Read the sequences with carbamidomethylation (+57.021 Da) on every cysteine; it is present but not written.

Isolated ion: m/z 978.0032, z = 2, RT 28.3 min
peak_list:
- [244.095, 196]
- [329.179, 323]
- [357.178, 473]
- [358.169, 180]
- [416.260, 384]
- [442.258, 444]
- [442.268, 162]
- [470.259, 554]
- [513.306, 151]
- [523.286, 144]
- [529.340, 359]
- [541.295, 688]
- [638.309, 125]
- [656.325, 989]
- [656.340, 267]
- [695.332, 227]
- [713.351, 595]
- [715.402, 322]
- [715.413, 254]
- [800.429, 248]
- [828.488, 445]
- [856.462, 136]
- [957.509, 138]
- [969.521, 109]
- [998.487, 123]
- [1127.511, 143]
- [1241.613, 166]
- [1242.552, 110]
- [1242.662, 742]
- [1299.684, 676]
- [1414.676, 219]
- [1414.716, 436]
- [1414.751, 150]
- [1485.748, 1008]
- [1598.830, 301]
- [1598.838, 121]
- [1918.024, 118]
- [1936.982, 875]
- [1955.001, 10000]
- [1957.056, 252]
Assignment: AGDIIADGPSTELGELALGR
Conf.: near certain
Modified residues: none
Theoretical neutral mass: 1954.0007 Da
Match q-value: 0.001
Protein's organism: Caulobacter vibrioides
Precursor neutral mass: 1953.992 Da
Peptide ends: one end was not made by the enzyme
Residues whose order the peaks leave open: A1-D3, P9-T11, G14-E15, A17-R20
Annotation: 1955.001 = parent+; 1485.748 = y15+; 656.325 = b7+; 1242.662 = y12+; 541.295 = b6+; 1299.684 = y13+; 713.351 = b8+; 470.259 = b5+; 357.178 = b4+; 828.488 = y8+; 1414.716 = y14+; 416.260 = y4+; 529.340 = y5+; 329.179 = a4+; 715.413 = y7+; 695.332 = b8-H2O+; 244.095 = b3+; 442.268 = a5+; 523.286 = b6-H2O+; 1127.511 = b12+; 856.462 = y17++; 638.309 = b7-H2O+; 998.487 = b11+; 1598.838 = y16+

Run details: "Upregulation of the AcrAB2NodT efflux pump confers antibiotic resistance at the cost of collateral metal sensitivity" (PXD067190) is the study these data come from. Sample origin: Caulobacter vibrioides. The study asks what physiological cost comes from constitutive upregulation of the AcrAB2NodT efflux pump in a Caulobacter vibrioides tipR deletion mutant, which is sensitive to copper and other transition metals. Whole-cell proteomes of exponential-phase cultures, treated with copper for one hour, were analysed by LC-MS/MS. The sample: material: whole cells (total protein fraction). Enzymatic digestion was performed using trypsin. The mass spectrometer was timsTOF Pro.